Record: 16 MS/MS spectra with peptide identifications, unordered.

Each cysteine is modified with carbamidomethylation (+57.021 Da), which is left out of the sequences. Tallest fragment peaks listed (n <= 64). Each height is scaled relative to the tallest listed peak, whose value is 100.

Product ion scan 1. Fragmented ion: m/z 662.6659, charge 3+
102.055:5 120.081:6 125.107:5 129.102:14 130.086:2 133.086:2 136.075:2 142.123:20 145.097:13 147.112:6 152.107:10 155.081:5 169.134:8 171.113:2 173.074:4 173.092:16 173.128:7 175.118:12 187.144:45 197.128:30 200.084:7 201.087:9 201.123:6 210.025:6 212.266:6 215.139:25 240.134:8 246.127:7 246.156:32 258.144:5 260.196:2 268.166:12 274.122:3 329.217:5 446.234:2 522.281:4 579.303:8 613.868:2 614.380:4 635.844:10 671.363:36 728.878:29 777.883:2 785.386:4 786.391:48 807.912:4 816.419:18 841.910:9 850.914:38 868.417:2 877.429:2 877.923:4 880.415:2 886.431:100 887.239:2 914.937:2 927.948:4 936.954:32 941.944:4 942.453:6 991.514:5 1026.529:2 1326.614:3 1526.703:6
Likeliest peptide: LTAEDDALNQIAREAEAR [0.99]
Peak assignments:
y16++	886.431
y14++	786.391
a2	187.144
y15++	850.914
y12++	671.363
y2	246.156
y17++	936.954
b2-H2O	197.128
y13++	728.878
b2	215.139
int. TA	173.092
int. TA-CO	145.097
b3-H2O	268.166
y1	175.118
y11++	635.844
int. AE	201.087
y15-H2O++	841.910
y10++	579.303
immonium E	102.055
int. TA-H2O	155.081
y9++	522.281
y7-NH3	785.386
y17-H2O++	927.948
y16-NH3++	877.923
y16-H2O++	877.429
y4	446.234
y14-NH3++	777.883
y9-NH3	1026.529

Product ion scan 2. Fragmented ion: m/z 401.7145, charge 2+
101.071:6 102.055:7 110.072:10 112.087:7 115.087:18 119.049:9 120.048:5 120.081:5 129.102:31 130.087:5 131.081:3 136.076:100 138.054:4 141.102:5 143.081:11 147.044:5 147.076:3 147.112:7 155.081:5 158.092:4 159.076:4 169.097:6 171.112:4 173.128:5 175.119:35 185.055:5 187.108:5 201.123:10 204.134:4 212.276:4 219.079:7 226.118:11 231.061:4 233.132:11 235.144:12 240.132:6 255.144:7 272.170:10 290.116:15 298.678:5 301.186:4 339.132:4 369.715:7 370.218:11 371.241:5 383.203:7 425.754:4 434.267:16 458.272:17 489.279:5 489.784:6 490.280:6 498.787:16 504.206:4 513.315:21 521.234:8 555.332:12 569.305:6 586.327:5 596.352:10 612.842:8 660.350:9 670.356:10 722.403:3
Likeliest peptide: AAM(+15.99)LPGAR [0.90]
Peak assignments:
y1	175.119
y5	513.315
a2	115.087
b3	290.116
b2	143.081
b3-CH4SO	226.118
y6-CH4SO	596.352
y6	660.350
immonium R-NH3	112.087
prec-CH4SO++	369.715
y4-NH3	383.203
y1-NH3	158.092

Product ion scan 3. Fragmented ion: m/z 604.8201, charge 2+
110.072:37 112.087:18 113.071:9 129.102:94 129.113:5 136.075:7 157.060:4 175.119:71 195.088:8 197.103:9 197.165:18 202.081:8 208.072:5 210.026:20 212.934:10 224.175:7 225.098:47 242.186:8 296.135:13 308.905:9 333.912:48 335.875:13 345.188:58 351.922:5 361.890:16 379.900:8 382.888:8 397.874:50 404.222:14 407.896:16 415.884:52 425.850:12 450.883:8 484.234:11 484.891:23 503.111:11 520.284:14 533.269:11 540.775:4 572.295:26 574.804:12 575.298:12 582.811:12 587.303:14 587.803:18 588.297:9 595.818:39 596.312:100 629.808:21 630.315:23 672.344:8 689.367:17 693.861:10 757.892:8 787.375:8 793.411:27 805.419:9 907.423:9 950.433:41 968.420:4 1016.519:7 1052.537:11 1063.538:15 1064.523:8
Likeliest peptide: KIYDREQTR [0.99]
Peak assignments:
prec-NH3++	596.312
y1	175.119
y5++	345.188
y7-NH3	950.433
prec-H2O++	595.818
immonium R-NH3	112.087
y5	689.367
y3	404.222
y4	533.269
y7++	484.234
b6	805.419
y5-NH3	672.344
b2	242.186
y6-NH3	787.375
immonium Y	136.075
b8-H2O	1016.519
b2-H2O	224.175
immonium R	129.113
y8++	540.775

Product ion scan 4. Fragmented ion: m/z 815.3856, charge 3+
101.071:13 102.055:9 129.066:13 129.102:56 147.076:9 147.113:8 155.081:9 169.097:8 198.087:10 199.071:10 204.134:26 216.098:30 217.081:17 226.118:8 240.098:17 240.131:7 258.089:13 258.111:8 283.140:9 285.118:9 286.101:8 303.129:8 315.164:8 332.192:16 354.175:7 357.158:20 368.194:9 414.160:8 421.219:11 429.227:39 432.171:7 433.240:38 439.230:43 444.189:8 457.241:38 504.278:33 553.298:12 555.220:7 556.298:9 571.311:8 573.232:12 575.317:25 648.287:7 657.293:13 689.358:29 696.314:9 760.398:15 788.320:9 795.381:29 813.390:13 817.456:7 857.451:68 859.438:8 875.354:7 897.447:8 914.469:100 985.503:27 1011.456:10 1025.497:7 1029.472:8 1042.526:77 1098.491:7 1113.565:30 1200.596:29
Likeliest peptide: EQKAPCVSESQSAGAGPANAATQGK [0.99]
Peak assignments:
y10	914.469
y12	1042.526
y9	857.451
y1-H2O	129.102
b4-H2O	439.230
y9++	429.227
y4	433.240
b4	457.241
y5	504.278
y13	1113.565
int. SQ	216.098
y7	689.358
b7-H2O	795.381
y14	1200.596
y11	985.503
y2	204.134
y6	575.317
int. PCV	357.158
int. SE	217.081
b2-H2O	240.098
y3	332.192
y8	760.398
int. PC	258.089
b12-H2O++	657.293
int. AG	129.066
b7	813.390
immonium Q	101.071
int. PCVSE	573.232
int. SE-H2O	199.071
b9-H2O	1011.456
int. SQ-H2O	198.087
a1	102.055
int. SQS-H2O	285.118
b3-H2O	368.194
b6-H2O	696.314
int. PAN	283.140
int. GP	155.081
b9	1029.472
int. SQS	303.129
int. AP	169.097
y3-NH3	315.164
y1	147.113
b2	258.111
int. AGP	226.118
int. PCVS	444.189
y10-NH3	897.447
b10-H2O	1098.491
y12-NH3	1025.497
int. SESQ	432.171
int. PANA	354.175

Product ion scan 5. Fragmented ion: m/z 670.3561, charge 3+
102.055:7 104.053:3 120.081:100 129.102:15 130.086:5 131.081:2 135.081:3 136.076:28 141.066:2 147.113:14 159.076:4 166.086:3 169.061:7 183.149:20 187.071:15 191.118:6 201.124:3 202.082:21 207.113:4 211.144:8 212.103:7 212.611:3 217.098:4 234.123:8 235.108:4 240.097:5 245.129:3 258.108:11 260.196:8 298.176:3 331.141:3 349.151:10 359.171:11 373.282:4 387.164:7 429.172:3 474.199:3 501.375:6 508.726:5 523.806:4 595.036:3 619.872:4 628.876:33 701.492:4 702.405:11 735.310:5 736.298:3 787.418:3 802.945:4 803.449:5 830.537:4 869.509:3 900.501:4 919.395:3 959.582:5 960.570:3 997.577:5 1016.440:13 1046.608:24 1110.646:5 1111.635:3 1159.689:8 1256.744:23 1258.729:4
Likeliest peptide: EGAFSNFPISEETVKLLK [0.99]
Peak assignments:
immonium F	120.081
y11++	628.876
y9	1046.608
y11	1256.744
int. SN	202.082
int. PI-CO	183.149
y1-H2O	129.102
b2	187.071
y1	147.113
y12++	702.405
b3	258.108
int. NFP	359.171
int. FSN	349.151
int. PI	211.144
y2	260.196
y10	1159.689
b2-H2O	169.061
a1	102.055
b4-H2O	387.164
y4	501.375
y1-NH3	130.086
b3-H2O	240.097
y8	959.582
b7-H2O	735.310
y14++ isotope	803.449
y7	830.537
int. FS-CO	207.113
int. FS-H2O	217.098
y3	373.282
a2	159.076
y14++	802.945
y11-H2O++	619.872
int. FS	235.108
y9++	523.806
y6	701.492
int. PIS	298.176
b5-H2O	474.199
b7-NH3	736.298
int. FSN-H2O	331.141
int. FP	245.129
int. IS	201.124

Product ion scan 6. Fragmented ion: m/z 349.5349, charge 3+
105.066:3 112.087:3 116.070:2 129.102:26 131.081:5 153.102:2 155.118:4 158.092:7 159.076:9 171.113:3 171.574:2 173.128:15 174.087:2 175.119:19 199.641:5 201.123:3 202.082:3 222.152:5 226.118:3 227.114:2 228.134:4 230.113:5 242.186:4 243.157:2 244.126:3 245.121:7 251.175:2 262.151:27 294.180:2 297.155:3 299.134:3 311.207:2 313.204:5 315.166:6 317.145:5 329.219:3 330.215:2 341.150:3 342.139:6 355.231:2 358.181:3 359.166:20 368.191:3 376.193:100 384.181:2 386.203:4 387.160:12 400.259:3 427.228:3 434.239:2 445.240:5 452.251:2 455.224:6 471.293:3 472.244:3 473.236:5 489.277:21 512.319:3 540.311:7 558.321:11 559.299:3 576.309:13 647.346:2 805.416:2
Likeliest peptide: LKSAASLNSR [0.98]
Peak assignments:
y3	376.193
y2	262.151
y4	489.277
y3-NH3	359.166
y1	175.119
int. SL-CO	173.128
y5	576.309
b6	558.321
int. SA	159.076
y1-NH3	158.092
b6-H2O	540.311
y2-NH3	245.121
int. SLN	315.166
int. SAAS	317.145
int. SAA	230.113
int. SA-CO	131.081
int. ASLN	386.203
b2	242.186
int. LN	228.134
b5	471.293
int. NS	202.082
immonium R-NH3	112.087
int. SLN-H2O	297.155
y3-H2O	358.181
int. SL	201.123
b4	400.259
b3	329.219
y6	647.346
int. NS-CO	174.087
y8	805.416
b3-H2O	311.207

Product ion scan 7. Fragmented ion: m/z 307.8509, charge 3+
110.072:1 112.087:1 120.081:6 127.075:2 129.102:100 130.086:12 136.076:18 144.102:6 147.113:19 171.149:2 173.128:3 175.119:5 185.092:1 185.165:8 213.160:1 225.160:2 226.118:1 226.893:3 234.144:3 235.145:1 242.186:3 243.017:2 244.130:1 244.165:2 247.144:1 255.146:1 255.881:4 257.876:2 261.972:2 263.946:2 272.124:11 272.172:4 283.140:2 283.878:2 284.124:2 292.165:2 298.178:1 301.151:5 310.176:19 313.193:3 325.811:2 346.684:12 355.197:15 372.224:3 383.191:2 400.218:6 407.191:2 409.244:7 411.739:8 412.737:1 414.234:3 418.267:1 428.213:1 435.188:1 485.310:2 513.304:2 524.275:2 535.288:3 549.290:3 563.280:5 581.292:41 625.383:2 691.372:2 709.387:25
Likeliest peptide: VIKGDVYK [0.99]
Peak assignments:
y1-H2O	129.102
y5	581.292
y6	709.387
y1	147.113
y2	310.176
immonium Y	136.076
y6++	355.197
y6-NH3++	346.684
y1-NH3	130.086
int. GDV	272.124
a2	185.165
y7++	411.739
y3	409.244
int. KGDV	400.218
int. KGD	301.151
y5-H2O	563.280
int. IKGD	414.234
int. IK	242.186
y6-H2O	691.372
y2-H2O	292.165
b5	513.304
a5	485.310
y4	524.275
int. GDVY	435.188
b6-NH3++	298.178
b2	213.160

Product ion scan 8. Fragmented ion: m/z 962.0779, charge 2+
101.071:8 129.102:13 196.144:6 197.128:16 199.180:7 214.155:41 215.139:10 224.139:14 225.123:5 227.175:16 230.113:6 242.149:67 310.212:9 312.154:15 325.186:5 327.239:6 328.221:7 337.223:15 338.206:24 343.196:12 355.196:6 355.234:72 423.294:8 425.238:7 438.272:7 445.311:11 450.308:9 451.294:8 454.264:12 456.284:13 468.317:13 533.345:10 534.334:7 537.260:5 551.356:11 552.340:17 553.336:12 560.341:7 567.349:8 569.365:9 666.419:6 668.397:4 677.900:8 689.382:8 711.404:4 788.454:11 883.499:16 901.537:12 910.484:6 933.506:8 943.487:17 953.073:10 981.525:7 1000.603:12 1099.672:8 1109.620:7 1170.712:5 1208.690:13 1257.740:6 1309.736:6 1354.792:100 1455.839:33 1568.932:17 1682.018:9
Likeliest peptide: QLLLTPSAVVIVEDAKVK [0.99]
Peak assignments:
y13	1354.792
b3	355.234
b2	242.149
a2	214.155
y14	1455.839
b3-NH3	338.206
y15	1568.932
b5-NH3	552.340
int. LT-H2O	197.128
int. LL	227.175
b3-H2O	337.223
b2-H2O	224.139
b4	468.317
y1-H2O	129.102
y9	1000.603
int. PSAVV	454.264
y8	901.537
y4	445.311
b5-H2O	551.356
y7	788.454
int. LT	215.139
prec-H2O++	953.073
b4-H2O	450.308
b5	569.365
int. LLT-H2O	310.212
y16	1682.018
int. PSAVVI	567.349
y6	689.382
b4-NH3	451.294
a1	101.071
y10	1099.672
y13++	677.900
int. LLT	328.221
y5	560.341
int. LL-CO	199.180
a3	327.239
int. PSAV	355.196
y12	1257.740
b6	666.419
b2-NH3	225.123
y11	1170.712

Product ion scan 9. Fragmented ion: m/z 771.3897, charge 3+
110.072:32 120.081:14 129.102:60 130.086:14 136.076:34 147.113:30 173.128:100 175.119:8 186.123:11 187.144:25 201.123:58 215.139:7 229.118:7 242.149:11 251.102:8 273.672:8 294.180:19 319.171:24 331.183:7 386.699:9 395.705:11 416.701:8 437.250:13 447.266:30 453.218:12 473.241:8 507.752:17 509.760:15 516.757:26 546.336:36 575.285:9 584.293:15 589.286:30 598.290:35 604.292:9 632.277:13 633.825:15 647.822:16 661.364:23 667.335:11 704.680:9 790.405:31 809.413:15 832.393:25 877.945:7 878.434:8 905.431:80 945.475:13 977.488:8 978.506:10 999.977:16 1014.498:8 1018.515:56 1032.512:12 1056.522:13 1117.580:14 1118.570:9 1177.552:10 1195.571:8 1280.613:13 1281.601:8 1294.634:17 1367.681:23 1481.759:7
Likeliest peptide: SLLDEHHISYVIDEDVKSGR [0.99]
Peak assignments:
a2	173.128
y8	905.431
b2	201.123
y9	1018.515
y5	546.336
b10++	598.290
immonium Y	136.076
immonium H	110.072
y7	790.405
y4	447.266
b10-H2O++	589.286
b9++	516.757
b7	832.393
y3	319.171
y12	1367.681
y6	661.364
b9-H2O++	507.752
b11	1294.634
b11++	647.822
y17++	999.977
y9++	509.760
y14++	809.413
y10	1117.580
y18++	1056.522
b8	945.475
y8++	453.218
b9	1032.512
y7++	395.705
b10-H2O	1177.552
y18+++	704.680
y7-H2O++	386.699
b8++	473.241
b10	1195.571
y5++	273.672
int. SY	251.102
b9-H2O	1014.498
y1	175.119
b7++	416.701
y6++	331.183
int. LD	229.118
y15++	877.945

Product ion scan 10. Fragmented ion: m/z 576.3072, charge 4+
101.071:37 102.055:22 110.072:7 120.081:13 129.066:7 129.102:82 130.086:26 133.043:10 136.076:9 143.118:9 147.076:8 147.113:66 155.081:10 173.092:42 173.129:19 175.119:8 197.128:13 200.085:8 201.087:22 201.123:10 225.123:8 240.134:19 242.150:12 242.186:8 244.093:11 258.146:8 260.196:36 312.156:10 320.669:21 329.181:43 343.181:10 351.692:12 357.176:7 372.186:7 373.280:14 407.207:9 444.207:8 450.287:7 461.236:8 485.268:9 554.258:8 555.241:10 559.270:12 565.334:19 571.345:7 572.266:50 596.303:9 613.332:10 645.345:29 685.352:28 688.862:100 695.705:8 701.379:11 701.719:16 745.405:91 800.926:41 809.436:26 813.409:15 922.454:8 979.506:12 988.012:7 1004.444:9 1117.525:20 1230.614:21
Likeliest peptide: AEKDQLQLSCTELRQELLK [0.99]
Peak assignments:
y11++	688.862
y12++	745.405
y1-H2O	129.102
y1	147.113
b5	572.266
b3	329.181
a2	173.092
y13-NH3++	800.926
immonium Q	101.071
y2	260.196
y10++	645.345
b6	685.352
y1-NH3	130.086
y13++	809.436
b2	201.087
immonium E	102.055
int. LS-CO	173.129
y9++	565.334
int. EK-H2O	240.134
y17+++ isotope	701.719
b7	813.409
y3	373.280
int. QL	242.150
int. DQ	244.093
y17+++	701.379
immonium C(cam)	133.043
b5-NH3	555.241
b6++	343.181
b3-NH3	312.156
int. LS	201.123
b7++	407.207
int. KDQL	485.268
b4	444.207
b5-H2O	554.258
int. EK	258.146
y2-H2O	242.186
int. KDQ	372.186
y7++	450.287
int. DQL	357.176

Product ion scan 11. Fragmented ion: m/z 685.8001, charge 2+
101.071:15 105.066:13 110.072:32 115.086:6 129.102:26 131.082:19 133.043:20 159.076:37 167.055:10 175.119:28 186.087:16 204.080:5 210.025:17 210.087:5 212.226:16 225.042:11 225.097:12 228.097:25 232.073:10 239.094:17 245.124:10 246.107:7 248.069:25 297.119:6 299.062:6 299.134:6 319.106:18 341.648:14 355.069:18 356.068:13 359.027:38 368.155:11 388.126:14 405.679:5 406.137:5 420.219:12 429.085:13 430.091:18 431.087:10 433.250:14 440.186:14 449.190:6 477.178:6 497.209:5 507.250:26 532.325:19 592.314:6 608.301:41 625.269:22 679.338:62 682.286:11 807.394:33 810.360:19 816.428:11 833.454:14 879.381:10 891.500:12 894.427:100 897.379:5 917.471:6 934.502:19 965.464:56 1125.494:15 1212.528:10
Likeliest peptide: SASCASQATSSASR [0.99]
Peak assignments:
y9	894.427
y7	679.338
y10	965.464
y6	608.301
b2	159.076
y8	807.394
y1	175.119
y5	507.250
b3-H2O	228.097
int. SC	248.069
immonium C(cam)	133.043
a2	131.082
int. ASC	319.106
immonium Q	101.071
y11	1125.494
b4-H2O	388.126
y4	420.219
y2-NH3	245.124
int. CA	232.073
y12	1212.528
b3	246.107
b5	477.178
b4	406.137
int. CA-CO	204.080

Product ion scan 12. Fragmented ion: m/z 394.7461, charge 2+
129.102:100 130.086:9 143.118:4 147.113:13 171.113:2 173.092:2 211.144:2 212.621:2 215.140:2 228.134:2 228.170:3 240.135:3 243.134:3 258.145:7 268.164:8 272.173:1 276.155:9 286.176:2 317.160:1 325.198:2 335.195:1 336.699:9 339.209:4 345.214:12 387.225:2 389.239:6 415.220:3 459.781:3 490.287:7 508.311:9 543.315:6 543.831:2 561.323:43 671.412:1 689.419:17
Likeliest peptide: VKATLEK [0.99]
Peak assignments:
y1-H2O	129.102
y5	561.323
y6	689.419
y1	147.113
y6++	345.214
y1-NH3	130.086
y6-NH3++	336.699
y2	276.155
int. ATL-H2O	268.164
y2-H2O	258.145
y4	490.287
y5-H2O	543.315
y3	389.239
b2	228.170
int. LE	243.134
int. ATLE	415.220
b2-NH3	211.144
int. TL	215.140
int. ATL	286.176
int. AT	173.092
y6-H2O	671.412

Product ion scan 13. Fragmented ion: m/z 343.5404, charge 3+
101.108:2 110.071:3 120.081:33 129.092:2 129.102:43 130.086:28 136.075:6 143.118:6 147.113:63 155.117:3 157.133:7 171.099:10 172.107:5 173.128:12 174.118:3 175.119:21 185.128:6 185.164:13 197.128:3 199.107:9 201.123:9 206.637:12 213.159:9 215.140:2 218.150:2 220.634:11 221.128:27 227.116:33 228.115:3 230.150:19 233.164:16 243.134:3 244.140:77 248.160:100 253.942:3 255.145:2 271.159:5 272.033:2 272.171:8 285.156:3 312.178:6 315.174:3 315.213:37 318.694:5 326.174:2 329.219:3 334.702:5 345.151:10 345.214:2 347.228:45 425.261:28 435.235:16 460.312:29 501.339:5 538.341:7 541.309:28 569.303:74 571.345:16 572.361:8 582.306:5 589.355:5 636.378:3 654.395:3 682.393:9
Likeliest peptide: SRVPELVTK [0.99]
Peak assignments:
y2	248.160
b2	244.140
b5	569.303
y1	147.113
y3	347.228
y1-H2O	129.102
a3	315.213
b2-NH3	227.116
y4	460.312
a5	541.309
y1-NH3	130.086
y2-H2O	230.150
y5-H2O	571.345
int. LV-CO	185.164
int. VT-CO	173.128
b4++	220.634
b6	682.393
int. LV	213.159
int. VT	201.123
y6-H2O++	334.702
y5	589.355
b3++	172.107
b5++	285.156
y3-H2O	329.219
int. VP	197.128
int. EL	243.134
y3++	174.118
a6	654.395
int. EL-CO	215.140
immonium K	101.108

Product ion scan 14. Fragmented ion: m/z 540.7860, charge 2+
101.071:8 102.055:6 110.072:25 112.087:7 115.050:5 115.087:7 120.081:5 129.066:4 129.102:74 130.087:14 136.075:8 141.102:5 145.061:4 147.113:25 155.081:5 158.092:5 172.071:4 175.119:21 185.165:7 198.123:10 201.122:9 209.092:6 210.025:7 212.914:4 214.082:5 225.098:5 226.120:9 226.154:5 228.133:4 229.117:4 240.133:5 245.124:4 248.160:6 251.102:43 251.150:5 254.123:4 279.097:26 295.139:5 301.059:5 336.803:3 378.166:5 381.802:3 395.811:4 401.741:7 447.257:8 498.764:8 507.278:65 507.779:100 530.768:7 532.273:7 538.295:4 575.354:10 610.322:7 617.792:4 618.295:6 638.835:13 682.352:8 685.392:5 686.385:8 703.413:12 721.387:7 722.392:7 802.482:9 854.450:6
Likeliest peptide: DYVQKAQTK [0.99]
Peak assignments:
y1-H2O	129.102
a2	251.102
b2	279.097
y1	147.113
y1-NH3	130.087
y6	703.413
y5	575.354
y7	802.482
y4	447.257
immonium Y	136.075
y6-NH3	686.385
immonium Q	101.071
prec-NH3++	532.273
y7++	401.741
y2	248.160
y6-H2O	685.392
b3	378.166

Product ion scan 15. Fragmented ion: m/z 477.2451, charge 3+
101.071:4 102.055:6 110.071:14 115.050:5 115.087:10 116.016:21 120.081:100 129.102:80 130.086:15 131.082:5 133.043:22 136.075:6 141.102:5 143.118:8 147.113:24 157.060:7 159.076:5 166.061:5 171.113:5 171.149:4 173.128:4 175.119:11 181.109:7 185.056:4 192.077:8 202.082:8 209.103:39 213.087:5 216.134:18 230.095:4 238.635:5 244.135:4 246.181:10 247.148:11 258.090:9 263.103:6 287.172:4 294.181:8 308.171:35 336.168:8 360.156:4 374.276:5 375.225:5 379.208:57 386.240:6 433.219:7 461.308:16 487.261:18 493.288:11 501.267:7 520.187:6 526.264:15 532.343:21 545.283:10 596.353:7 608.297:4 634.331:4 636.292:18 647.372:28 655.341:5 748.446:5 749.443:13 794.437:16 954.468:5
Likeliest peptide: AHVAPCFDASKVK [0.99]
Peak assignments:
immonium F	120.081
y1-H2O	129.102
b4	379.208
b2	209.103
b3	308.171
y6	647.372
y1	147.113
immonium C(cam)	133.043
y5	532.343
b6	636.292
int. SK	216.134
y7	794.437
y4	461.308
y1-NH3	130.086
y9++	526.264
immonium H	110.071
y2	246.181
int. PC	258.090
int. VA-CO	143.118
a2	181.109
int. FD	263.103
int. ASKV	386.240
int. PCFD	520.187
int. AS-CO	131.082
y8	954.468
y3	374.276
int. VA	171.113
b5++	238.635
int. AS	159.076
int. PC-CO	230.095
a6	608.297
int. ASK	287.172

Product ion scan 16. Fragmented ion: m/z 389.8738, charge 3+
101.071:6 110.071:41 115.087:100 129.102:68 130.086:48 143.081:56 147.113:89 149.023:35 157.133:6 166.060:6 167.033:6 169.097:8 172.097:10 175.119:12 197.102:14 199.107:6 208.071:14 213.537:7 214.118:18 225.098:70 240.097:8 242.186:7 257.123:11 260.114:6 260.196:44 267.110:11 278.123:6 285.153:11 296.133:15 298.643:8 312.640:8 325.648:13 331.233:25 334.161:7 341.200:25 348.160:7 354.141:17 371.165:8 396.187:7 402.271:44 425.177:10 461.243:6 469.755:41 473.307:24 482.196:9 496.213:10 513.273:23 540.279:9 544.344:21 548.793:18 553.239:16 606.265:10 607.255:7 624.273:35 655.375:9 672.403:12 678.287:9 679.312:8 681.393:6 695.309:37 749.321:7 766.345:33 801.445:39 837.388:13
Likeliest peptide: AASHEQAAAALK [0.99]
Peak assignments:
a2	115.087
y1	147.113
int. SH	225.098
y1-H2O	129.102
b2	143.081
y1-NH3	130.086
y2	260.196
y4	402.271
immonium H	110.071
y9++	469.755
y8	801.445
b7	695.309
b6	624.273
b8	766.345
y3	331.233
y5	473.307
y10++	513.273
y6	544.344
y11++	548.793
int. AAA	214.118
int. SHE	354.141
int. ASH	296.133
int. SH-CO	197.102
b9	837.388
y7	672.403
int. HE	267.110
int. AAAA	285.153
int. ASHE	425.177
b6-H2O	606.265
b5	496.213
y7-NH3	655.375
int. SHEQ	482.196
b7-NH3	678.287
y11-NH3++	540.279
b6++	312.640
b8-NH3	749.321
b7++	348.160
y2-H2O	242.186
y9-NH3++	461.243
immonium Q	101.071
int. ASH-H2O	278.123

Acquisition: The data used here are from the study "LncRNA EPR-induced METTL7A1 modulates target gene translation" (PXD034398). The sample analysed here came from Mus musculus. The proteins underwent trypsin digestion. The peptides were measured on Q Exactive.